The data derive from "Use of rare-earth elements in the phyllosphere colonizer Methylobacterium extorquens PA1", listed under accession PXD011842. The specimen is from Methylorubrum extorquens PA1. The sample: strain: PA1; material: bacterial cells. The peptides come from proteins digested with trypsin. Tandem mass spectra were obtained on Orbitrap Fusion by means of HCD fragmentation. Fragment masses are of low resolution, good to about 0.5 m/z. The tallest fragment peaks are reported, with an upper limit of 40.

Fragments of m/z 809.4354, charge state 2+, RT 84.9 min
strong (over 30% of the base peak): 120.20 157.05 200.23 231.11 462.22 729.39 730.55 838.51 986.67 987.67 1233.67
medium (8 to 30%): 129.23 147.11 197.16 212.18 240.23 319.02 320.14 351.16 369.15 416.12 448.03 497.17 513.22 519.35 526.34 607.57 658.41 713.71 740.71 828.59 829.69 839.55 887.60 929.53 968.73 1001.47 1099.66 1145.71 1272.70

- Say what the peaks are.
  [(120.20, "Imm-F"), (157.05, "y1-H2O"), (200.23, "b3"), (416.12, "y4"), (519.35, "b6"), (658.41, "y6"), (729.39, "y7"), (828.59, "y8"), (929.53, "y9"), (968.73, "y10-H2O"), (986.67, "y10"), (987.67, "y10 isotope"), (1099.66, "y11")]

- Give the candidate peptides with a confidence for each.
  1) AAGFGDIGTVALEAGLR, probability 99%

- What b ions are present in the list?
  b3 and b6.

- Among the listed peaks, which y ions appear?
  y4, y6, y7, y8, y9, y10 and y11.

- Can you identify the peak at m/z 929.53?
  That's y9 at m/z 929.53, in other words the last 9 residues (TVALEAGLR), charge 1+.